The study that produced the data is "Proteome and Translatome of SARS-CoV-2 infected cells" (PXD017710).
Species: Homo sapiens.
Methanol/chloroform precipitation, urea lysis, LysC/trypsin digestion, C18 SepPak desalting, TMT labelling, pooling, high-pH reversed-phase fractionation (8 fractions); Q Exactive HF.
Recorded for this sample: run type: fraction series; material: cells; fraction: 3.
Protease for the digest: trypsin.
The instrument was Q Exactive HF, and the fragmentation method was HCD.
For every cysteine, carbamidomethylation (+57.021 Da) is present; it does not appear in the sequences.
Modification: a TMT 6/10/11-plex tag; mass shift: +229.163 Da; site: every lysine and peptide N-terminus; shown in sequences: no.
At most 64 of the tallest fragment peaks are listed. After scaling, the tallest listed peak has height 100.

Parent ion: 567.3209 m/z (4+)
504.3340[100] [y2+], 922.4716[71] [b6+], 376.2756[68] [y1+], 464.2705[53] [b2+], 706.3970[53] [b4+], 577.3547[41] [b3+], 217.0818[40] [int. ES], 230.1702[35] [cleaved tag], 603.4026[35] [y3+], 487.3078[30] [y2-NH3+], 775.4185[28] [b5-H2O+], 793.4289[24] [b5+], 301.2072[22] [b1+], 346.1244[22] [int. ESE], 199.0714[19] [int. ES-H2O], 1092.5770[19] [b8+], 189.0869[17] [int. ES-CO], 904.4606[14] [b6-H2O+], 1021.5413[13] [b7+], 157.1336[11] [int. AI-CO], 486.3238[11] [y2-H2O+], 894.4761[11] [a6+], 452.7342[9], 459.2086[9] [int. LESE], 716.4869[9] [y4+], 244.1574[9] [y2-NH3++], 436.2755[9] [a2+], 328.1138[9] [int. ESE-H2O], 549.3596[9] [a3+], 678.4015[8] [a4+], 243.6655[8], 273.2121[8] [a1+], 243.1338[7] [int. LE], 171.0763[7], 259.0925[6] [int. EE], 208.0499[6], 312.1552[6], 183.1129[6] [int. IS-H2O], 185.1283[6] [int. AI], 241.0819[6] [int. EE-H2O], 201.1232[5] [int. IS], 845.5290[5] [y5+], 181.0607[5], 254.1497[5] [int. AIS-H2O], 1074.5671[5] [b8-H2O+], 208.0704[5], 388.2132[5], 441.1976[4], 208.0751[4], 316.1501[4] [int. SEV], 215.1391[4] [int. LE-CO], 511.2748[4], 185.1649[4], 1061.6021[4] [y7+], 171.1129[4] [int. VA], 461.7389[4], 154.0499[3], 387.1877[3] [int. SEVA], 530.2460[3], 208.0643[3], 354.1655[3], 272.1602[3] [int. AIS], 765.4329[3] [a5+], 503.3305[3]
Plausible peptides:
* AYLESEVAISEELVQK (0.99)
PTMs: only the fixed ones | Calculated mass: 2265.2510 Da | From protein: Reticulon-4 (RTN4, Q9NQC3) | Residues: 1075-1090 | Species: Homo sapiens